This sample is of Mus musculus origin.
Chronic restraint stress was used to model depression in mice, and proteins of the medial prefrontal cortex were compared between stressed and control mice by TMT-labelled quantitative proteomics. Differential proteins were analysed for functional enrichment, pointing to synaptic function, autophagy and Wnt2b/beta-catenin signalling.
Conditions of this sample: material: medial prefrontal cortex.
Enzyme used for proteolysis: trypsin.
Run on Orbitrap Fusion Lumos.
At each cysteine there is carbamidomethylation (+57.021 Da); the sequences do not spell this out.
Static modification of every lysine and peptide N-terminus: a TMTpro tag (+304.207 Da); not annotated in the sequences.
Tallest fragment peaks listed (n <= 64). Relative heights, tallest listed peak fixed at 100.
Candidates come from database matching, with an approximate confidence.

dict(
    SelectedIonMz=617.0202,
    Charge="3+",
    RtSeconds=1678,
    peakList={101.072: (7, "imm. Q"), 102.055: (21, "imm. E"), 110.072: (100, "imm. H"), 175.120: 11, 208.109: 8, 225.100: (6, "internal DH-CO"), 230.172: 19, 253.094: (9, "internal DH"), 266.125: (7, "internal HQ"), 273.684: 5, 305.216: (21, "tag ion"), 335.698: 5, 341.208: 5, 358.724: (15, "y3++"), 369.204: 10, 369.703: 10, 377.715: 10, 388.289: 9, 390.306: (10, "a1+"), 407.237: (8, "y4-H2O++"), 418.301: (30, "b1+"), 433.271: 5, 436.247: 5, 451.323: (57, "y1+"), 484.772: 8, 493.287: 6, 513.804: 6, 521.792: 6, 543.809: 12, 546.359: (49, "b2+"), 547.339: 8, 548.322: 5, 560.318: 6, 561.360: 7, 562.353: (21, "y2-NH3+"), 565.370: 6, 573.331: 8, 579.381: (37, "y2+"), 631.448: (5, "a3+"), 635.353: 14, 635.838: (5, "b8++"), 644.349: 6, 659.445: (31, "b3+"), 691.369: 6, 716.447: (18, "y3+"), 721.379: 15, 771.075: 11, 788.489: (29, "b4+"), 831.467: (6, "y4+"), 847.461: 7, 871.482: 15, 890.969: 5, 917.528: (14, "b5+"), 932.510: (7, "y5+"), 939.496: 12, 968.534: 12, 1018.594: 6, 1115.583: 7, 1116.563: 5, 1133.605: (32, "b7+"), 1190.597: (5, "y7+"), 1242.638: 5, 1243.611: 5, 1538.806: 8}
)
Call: LQLEETDHQK
Confidence: 99%
PTMs: only the fixed ones; Elemental formula: C68[13C]14H135N17[15N]4O26; Monoisotopic mass: 1848.0238 Da; Error: +8.1 ppm; Bond coverage: 9 of 9; From protein: Plectin (Plec, Q9QXS1); Residues: 2338-2347; Species: Mus musculus; Precursor neutral mass: 1848.039 Da